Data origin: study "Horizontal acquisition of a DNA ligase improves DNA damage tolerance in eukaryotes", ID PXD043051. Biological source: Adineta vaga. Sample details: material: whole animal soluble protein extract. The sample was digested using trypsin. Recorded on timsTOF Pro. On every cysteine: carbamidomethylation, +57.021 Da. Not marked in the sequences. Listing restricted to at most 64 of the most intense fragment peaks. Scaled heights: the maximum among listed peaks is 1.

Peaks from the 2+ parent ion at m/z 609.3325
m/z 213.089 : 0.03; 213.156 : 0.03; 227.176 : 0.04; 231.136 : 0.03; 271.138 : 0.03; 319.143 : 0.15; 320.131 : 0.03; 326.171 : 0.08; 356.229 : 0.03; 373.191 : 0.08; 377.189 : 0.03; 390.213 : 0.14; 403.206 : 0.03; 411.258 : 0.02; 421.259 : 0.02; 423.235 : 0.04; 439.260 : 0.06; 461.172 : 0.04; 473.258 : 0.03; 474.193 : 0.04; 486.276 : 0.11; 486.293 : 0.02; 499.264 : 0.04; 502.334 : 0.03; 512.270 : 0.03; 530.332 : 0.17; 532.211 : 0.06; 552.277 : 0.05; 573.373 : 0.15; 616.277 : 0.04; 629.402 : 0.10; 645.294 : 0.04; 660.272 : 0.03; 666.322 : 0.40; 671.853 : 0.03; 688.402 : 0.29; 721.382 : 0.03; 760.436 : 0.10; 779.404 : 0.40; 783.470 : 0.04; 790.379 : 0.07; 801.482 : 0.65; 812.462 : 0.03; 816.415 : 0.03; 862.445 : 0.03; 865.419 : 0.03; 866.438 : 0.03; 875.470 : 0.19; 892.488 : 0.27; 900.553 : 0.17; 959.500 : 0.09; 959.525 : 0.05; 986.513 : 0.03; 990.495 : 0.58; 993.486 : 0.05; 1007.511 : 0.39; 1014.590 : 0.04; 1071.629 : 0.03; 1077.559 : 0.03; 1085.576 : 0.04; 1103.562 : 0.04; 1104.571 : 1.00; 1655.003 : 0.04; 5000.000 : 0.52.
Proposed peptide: IPDLLNETFR
Est. probability: 99%
Molecular formula: C55H88N14O17
Mass error: +4.3 ppm
Share of listed intensity explained: 46%
Backbone bonds with an ion: 7 of 9
Neutral mass: 1216.650 Da
Order taken from the database: T8-R10
Annotation:
* 213.089 = int(PD)
* 227.176 = int(LL)
* 326.171 = b3+
* 423.235 = y3+
* 552.277 = y4+
* 666.322 = y5+
* 779.404 = y6+
* 875.470 = y7-NH3+
* 892.488 = y7+
* 990.495 = y8-NH3+
* 1007.511 = y8+
* 1104.571 = y9+